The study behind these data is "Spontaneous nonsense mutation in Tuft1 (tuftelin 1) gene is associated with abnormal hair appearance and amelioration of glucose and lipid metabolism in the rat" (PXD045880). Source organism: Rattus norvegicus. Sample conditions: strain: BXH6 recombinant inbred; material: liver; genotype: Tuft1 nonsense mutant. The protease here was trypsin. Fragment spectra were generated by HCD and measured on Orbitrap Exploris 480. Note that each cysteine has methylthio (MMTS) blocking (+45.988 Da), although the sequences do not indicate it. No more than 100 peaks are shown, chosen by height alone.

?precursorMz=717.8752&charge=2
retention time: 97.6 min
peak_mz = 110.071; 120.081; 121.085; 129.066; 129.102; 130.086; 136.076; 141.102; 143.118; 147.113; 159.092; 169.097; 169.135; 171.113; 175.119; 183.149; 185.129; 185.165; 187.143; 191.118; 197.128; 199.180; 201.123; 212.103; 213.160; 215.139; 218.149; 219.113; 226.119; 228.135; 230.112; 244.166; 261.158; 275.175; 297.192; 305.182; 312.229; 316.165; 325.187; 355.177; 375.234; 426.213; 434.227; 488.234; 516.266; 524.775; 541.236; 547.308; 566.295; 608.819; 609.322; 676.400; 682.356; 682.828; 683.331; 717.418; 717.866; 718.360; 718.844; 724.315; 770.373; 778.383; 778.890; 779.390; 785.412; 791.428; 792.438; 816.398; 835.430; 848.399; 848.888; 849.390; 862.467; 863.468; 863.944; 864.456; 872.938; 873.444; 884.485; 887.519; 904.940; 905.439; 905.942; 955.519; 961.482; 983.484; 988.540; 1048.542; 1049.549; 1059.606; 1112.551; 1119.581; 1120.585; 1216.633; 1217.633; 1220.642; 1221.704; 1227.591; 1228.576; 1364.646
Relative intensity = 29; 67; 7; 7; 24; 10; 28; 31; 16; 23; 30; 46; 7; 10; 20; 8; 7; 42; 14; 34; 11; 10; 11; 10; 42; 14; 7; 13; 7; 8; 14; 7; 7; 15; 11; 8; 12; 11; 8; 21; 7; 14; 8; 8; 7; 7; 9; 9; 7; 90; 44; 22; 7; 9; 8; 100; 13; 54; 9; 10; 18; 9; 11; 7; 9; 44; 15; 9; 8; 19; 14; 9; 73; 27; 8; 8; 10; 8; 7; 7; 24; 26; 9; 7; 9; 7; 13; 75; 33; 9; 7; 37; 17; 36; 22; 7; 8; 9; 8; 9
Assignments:
120.081: imm. F
121.085: imm. F 13C
159.092: imm. W
175.119: y1
191.118: a2
219.113: b2
316.165: b3
355.177: internal PAW
375.234: y3
426.213: internal PAWA
516.266: y9-NH3++
524.775: y9++
608.819: y11++
609.322: y11++ 13C
676.400: y6
682.356: y12++
791.428: y7
792.438: y7 13C
862.467: y8
863.468: y8 13C
1048.542: y9
1049.549: y9 13C
1119.581: y10
1120.585: y10 13C
1216.633: y11
1217.633: y11 13C
Shortlist:
1. AFPAWADTSILSR (very strong)
Mods: none
Formula: C66H99N17O19
Theoretical neutral mass: 1433.7303 Da
Error: +3.9 ppm
Matched intensity: 42%
Bond coverage: 9 of 12
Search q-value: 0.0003
Protein: Methylmalonate-semialdehyde/malonate-semialdehyde dehydrogenase [acylating], mitochondrial (Aldh6a1, Q02253)
Protein positions: 89-101